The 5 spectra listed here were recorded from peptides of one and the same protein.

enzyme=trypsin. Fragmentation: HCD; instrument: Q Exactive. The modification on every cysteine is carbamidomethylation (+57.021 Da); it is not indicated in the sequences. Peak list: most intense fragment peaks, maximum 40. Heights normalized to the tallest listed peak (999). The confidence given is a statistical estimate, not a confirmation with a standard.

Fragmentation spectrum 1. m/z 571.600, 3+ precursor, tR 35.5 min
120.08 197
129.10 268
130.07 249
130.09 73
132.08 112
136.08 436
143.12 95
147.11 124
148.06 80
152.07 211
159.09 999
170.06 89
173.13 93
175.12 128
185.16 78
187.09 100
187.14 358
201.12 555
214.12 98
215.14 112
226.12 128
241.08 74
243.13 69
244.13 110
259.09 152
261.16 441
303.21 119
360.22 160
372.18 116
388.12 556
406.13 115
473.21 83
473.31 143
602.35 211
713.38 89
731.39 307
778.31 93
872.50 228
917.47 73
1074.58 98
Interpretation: EEM(+15.99)INYWEELVNK (0.99)
Explained peaks: 129.10 is y1-H2O; 130.09 is y1-NH3; 136.08 is imm Y; 147.11 is y1; 159.09 is imm W; 214.12 is internal VN; 215.14 is internal EL-CO; 241.08 is b2-H2O; 243.13 is internal EL; 244.13 is y2-NH3; 259.09 is b2; 261.16 is y2; 360.22 is y3; 372.18 is internal EEL; 388.12 is b3-H2O; 406.13 is b3; 473.31 is y4; 602.35 is y5; 713.38 is y6-H2O; 731.39 is y6; 778.31 is b6-H2O; 917.47 is y7

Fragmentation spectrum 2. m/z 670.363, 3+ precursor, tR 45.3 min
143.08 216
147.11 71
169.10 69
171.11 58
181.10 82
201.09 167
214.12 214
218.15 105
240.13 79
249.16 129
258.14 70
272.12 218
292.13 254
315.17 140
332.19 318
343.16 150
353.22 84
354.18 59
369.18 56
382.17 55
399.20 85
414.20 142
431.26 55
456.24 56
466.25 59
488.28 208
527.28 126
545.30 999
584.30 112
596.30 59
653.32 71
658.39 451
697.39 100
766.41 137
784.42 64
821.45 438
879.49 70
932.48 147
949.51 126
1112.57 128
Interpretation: AAAEALGLSLYQYIGGVNAK (0.99)
Explained peaks: 143.08 is b2; 147.11 is y1; 171.11 is internal LG; 201.09 is internal AE; 214.12 is b3; 218.15 is y2; 240.13 is internal GLS-H2O; 258.14 is internal GLS; 272.12 is internal AAE; 292.13 is internal YQ; 315.17 is y3-NH3; 332.19 is y3; 343.16 is b4; 414.20 is b5; 431.26 is y4; 488.28 is y5; 527.28 is b6; 545.30 is y6; 584.30 is b7; 658.39 is y7; 697.39 is b8; 766.41 is b9-H2O; 784.42 is b9; 821.45 is y8; 879.49 is b10-H2O; 932.48 is y9-NH3; 949.51 is y9; 1112.57 is y10

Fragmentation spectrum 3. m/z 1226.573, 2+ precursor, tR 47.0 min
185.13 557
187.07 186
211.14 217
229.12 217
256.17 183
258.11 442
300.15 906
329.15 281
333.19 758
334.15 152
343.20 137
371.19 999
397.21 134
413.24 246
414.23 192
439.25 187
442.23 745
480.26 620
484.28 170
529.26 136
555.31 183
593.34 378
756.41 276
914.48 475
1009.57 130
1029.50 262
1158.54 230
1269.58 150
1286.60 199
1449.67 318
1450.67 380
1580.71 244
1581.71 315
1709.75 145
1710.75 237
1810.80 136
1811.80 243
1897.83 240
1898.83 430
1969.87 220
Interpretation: LAIDAASTEMYQEDGTYLFWK (0.99)
Explained peaks: 185.13 is b2; 187.07 is internal DA; 229.12 is internal ID; 258.11 is internal QE; 300.15 is internal AID; 333.19 is y2; 334.15 is internal FW; 371.19 is internal AIDA; 413.24 is b4; 480.26 is y3; 484.28 is b5; 555.31 is b6; 593.34 is y4; 756.41 is y5; 914.48 is y7; 1029.50 is y8; 1158.54 is y9; 1269.58 is y10-NH3; 1286.60 is y10; 1449.67 is y11; 1450.67 is y11 13C; 1580.71 is y12; 1581.71 is y12 13C; 1709.75 is y13; 1710.75 is y13 13C; 1810.80 is y14; 1811.80 is y14 13C; 1897.83 is y15; 1898.83 is y15 13C

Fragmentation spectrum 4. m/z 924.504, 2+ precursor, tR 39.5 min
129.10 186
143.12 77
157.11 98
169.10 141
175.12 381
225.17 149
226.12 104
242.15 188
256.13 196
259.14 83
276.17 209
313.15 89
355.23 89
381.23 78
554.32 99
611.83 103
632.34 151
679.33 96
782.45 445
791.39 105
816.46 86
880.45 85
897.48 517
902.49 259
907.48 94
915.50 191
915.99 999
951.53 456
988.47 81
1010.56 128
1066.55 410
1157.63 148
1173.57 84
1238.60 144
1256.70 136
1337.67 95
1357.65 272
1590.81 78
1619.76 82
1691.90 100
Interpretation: RIQLVGDDLFVTNTTR (0.99)
Explained peaks: 157.11 is y1-H2O; 175.12 is y1; 242.15 is internal IQ; 259.14 is y2-NH3; 276.17 is y2; 355.23 is internal IQL; 381.23 is b3-NH3; 782.45 is b7; 880.45 is b8-NH3; 897.48 is b8; 915.50 is p-H2O^2; 915.99 is p-NH3^2; 951.53 is y8; 1010.56 is b9; 1066.55 is y9; 1157.63 is b10; 1238.60 is y11; 1256.70 is b11; 1337.67 is y12; 1691.90 is y15

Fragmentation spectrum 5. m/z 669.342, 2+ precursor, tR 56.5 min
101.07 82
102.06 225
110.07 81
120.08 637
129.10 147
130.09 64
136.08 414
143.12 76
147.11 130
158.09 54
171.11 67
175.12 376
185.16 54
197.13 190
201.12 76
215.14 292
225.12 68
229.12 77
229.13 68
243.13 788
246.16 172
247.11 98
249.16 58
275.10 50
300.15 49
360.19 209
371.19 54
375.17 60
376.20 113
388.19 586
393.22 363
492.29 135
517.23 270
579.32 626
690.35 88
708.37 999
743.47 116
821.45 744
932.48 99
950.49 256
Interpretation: (-17.03)-QYLEIESVFAR (0.99)
Explained peaks: 101.07 is imm Q; 102.06 is imm E; 120.08 is imm F; 136.08 is imm Y; 158.09 is y1-NH3; 175.12 is y1; 215.14 is internal LE-CO; 225.12 is internal LE-H2O; 229.13 is y2-NH3; 243.13 is internal LE; 246.16 is y2; 247.11 is a2; 275.10 is b2; 360.19 is a3; 376.20 is y3-NH3; 388.19 is b3; 393.22 is y3; 492.29 is y4; 517.23 is b4; 579.32 is y5; 690.35 is y6-H2O; 708.37 is y6; 821.45 is y7; 932.48 is y8-H2O; 950.49 is y8

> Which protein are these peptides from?
Enolase (eno, A3DBQ5, Acetivibrio thermocellus).

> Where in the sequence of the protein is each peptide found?
QYLEIESVFAR (3-13), AAAEALGLSLYQYIGGVNAK (124-143), LAIDAASTEMYQEDGTYLFWK (242-262), EEMINYWEELVNK (270-282), RIQLVGDDLFVTNTTR (310-325).

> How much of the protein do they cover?
81/433 residues (19%).